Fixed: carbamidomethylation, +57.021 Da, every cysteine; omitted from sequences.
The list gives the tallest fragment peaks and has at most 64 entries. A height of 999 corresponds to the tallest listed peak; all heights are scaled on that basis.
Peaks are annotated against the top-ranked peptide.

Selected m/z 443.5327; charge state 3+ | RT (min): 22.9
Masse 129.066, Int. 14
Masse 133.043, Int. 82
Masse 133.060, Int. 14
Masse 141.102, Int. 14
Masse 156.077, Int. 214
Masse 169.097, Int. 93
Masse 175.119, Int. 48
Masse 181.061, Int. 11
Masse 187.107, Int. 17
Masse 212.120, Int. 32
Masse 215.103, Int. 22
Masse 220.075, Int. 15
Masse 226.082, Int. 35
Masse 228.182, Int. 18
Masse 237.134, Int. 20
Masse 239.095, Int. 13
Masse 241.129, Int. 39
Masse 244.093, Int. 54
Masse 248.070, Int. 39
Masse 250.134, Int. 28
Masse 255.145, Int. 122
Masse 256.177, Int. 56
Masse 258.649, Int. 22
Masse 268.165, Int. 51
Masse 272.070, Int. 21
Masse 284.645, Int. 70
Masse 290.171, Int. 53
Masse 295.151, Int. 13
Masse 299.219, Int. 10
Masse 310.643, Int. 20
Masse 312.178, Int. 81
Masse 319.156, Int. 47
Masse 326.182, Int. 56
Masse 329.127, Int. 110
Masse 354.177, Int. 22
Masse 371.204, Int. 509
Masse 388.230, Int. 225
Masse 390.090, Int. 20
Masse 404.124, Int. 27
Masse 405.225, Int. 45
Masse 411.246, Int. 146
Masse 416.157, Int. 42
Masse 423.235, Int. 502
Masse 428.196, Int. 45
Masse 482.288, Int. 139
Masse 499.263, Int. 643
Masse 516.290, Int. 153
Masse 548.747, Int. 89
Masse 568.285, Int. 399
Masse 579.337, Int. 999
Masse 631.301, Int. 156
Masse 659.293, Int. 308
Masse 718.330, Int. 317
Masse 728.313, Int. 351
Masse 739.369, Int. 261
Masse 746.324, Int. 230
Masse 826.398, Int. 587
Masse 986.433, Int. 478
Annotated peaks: 133.043 -> imm(C(cam)) | 156.077 -> y1 | 212.120 -> y4++ | 228.182 -> a2 | 237.134 -> y2-H2O | 241.129 -> b4-H2O++ | 250.134 -> b4++ | 255.145 -> y2 | 256.177 -> b2 | 268.165 -> internal PAV | 326.182 -> y3 | 329.127 -> internal CPA | 354.177 -> b3-NH3 | 371.204 -> b3 | 404.124 -> internal DQC | 405.225 -> y4-H2O | 416.157 -> internal SCPA | 423.235 -> y4 | 428.196 -> internal CPAV | 499.263 -> b4 | 631.301 -> a5 | 659.293 -> b5 | 718.330 -> a6 | 728.313 -> b6-H2O | 746.324 -> b6
Proposed sequence: RVDQCSCPAVH - very strong
Modifications: only the fixed ones
Precursor mass error: +0.1 ppm
Intensity explained: 49%
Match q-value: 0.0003
From protein: Somatomedin-B and thrombospondin type-1 domain-containing protein (SBSPON, Q8IVN8)
Measured neutral mass: 1327.576 Da
Order taken from the database: R1-V2

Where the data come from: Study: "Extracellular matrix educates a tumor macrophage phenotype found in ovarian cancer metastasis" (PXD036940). Source organism: Homo sapiens. Sample details: clinical group: ovarian cancer metastasis; extract: ECM enrichment, urea solubilization, trypsin digest. The peptides result from digestion with trypsin. Note that the instrument was Q Exactive.